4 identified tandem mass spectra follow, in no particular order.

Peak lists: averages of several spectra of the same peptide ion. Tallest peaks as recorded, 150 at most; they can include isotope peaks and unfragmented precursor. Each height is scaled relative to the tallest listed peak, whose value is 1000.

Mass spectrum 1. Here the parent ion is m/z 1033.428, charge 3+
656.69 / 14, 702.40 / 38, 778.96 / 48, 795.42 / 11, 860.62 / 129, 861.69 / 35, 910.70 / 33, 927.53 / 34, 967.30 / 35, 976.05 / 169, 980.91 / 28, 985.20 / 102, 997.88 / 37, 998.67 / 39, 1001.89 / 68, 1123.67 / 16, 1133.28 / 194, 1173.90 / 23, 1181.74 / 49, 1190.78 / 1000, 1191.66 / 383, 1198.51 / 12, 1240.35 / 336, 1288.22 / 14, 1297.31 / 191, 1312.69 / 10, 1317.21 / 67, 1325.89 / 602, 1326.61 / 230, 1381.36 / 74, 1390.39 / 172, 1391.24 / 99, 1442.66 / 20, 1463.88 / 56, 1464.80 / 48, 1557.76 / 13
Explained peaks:
b7-17	702.40
y12(2+)	778.96
y13(2+)	860.62
y24(3+)	976.05
y18(2+)	1133.28
y19(2+)	1190.78
y9	1198.51
y20(2+)	1240.35
y21(2+)	1297.31
y22(2+)	1325.89
y23(2+)	1390.39
y24(2+)	1463.88
Putative IDs: {"ATFEGNVDDDDTVYDENEENYDC(+57.02)LKK": 0.90}
Mods: carbamidomethylation on C23
Order not fixed by the main ion series: A1-T2, D9-V13, D15-N17, E18-K26

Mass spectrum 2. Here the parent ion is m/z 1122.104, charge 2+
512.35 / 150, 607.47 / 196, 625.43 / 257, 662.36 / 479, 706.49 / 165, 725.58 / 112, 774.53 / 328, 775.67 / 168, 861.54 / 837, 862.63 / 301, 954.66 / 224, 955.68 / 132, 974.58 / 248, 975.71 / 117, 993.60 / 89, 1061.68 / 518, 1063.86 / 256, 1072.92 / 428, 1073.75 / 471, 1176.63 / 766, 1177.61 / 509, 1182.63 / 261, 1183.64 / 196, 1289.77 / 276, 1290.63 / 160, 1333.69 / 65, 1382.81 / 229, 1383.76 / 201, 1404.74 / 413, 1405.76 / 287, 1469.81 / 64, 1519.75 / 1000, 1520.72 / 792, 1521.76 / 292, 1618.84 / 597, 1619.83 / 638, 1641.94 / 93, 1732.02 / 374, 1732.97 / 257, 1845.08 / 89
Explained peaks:
b5	512.35
b6-18	607.47
b6	625.43
b7-18	706.49
y7	774.53
y7+i	775.67
y8	861.54
y8+i	862.63
b9	954.66
b9+i	955.68
y9	974.58
y9+i	975.71
y10	1061.68
y11	1176.63
y11+i	1177.61
b11	1182.63
b11+i	1183.64
y12	1289.77
y12+i	1290.63
b13	1382.81
b13+i	1383.76
y13	1404.74
y13+i	1405.76
b14	1469.81
y14	1519.75
y14+i	1520.72
y15	1618.84
y15+i	1619.83
b16	1641.94
y16	1732.02
y16+i	1732.97
y17	1845.08
Putative IDs: {"TPSLLLVDDIDSLSGDLTQLK": 0.99}
Mods: none
Order not fixed by the main ion series: T1-L4, G15-D16, L17-K21

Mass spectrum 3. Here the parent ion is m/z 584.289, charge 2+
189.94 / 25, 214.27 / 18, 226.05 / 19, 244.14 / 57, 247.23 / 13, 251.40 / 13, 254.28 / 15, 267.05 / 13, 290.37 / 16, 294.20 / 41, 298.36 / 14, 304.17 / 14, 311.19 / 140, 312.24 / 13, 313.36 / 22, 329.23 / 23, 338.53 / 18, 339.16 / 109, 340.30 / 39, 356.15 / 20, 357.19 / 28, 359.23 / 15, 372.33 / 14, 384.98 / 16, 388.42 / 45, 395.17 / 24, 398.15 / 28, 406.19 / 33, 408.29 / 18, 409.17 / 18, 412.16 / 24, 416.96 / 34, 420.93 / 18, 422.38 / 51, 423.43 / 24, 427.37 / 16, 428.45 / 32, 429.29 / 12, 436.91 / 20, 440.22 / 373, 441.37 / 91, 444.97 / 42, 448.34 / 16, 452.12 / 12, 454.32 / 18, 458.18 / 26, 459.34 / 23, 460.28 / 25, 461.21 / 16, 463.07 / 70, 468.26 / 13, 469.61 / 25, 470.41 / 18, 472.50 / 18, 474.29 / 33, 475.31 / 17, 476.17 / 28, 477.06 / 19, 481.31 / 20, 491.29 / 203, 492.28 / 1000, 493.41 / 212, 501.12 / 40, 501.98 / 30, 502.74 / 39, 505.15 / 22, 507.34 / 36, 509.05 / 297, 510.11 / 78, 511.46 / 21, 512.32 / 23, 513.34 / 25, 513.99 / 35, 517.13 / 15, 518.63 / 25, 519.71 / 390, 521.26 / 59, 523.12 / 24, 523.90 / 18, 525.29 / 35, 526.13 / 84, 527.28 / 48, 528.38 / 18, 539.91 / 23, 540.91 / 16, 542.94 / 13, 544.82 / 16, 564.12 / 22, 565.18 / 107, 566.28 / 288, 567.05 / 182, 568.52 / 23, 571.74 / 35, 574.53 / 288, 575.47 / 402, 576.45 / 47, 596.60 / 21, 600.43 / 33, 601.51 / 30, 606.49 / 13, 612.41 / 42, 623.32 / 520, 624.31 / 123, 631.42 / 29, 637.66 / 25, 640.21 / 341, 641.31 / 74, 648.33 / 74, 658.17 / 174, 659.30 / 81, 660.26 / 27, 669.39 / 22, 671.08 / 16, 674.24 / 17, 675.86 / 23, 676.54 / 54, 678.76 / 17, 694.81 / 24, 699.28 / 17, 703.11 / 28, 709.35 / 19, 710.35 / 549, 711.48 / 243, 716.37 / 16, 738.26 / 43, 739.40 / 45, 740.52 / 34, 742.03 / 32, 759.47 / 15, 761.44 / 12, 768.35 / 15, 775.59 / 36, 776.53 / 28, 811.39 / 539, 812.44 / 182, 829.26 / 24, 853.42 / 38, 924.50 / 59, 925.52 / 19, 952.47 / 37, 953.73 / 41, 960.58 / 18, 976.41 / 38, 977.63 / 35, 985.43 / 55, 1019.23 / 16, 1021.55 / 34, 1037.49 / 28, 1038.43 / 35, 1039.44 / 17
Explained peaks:
b2	244.14
y2	294.20
a3	329.23
b3-18	339.16
b3	357.19
y3	395.17
b4-18	440.22
b4-18+i	441.37
b4	458.18
y4-18	474.29
y4	492.28
y4+i	493.41
y9(2+)	519.71
precursor-18(2+)	575.47
y5	623.32
y5+i	624.31
b6-18	658.17
y6	710.35
y6+i	711.48
y7	811.39
y7+i	812.44
y8	924.50
y8+i	925.52
y9	1038.43
y9+i	1039.44
Putative IDs: {"ENITSMPTFK": 0.99}
Mods: none
Order not fixed by the main ion series: F9-K10

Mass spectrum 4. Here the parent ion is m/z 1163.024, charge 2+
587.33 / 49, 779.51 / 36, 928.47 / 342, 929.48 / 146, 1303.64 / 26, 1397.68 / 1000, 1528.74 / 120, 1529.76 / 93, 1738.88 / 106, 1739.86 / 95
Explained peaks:
b5	587.33
b8	928.47
b8+i	929.48
b11	1303.64
y11	1397.68
y12	1528.74
y12+i	1529.76
y14	1738.88
y14+i	1739.86
Putative IDs: {"IENDDPLMPFMQDFEDIQK": 0.90}
Mods: none
Order not fixed by the main ion series: I1-D5, P6-L7, P9-M11, Q12-K19

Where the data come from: Taxonomy: Plasmodium falciparum. Fragmentation mode: CID. Fragment masses are of low resolution, good to about 0.5 m/z.